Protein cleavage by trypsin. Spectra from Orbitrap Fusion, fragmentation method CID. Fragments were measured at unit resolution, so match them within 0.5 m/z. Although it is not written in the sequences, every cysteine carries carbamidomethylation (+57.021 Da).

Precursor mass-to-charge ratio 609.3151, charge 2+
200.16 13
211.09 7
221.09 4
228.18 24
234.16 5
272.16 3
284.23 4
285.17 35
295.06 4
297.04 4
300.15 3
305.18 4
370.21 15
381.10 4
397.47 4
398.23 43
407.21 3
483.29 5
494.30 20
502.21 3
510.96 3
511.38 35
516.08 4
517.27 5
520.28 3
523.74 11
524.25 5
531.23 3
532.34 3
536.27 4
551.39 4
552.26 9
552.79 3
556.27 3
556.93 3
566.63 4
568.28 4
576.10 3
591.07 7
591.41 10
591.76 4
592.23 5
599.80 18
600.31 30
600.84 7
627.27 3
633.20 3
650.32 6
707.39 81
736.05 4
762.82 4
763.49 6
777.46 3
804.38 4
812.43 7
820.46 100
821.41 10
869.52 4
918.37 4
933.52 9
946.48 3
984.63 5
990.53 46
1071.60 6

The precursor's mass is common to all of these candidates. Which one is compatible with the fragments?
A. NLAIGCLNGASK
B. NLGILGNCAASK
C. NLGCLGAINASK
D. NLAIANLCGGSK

B, sequence NLGILGNCAASK. How many b and y ions does each candidate match? 8 for A, 16 for B, 10 for C and 7 for D.

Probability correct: 99%
Interpreted peaks:
234.16	y2
305.18	y3
536.27	y5
650.32	y6
707.39	y7
820.46	y8
933.52	y9
990.53	y10
552.26	y11^2
228.18	b2
285.17	b3
398.23	b4
511.38	b5
984.63	b10
1071.60	b11
211.09	b2-NH3
494.30	b5-NH3
551.39	b6-NH3
200.16	a2
370.21	a4
483.29	a5
600.31	prec-H2O^2
821.41	y8 isotope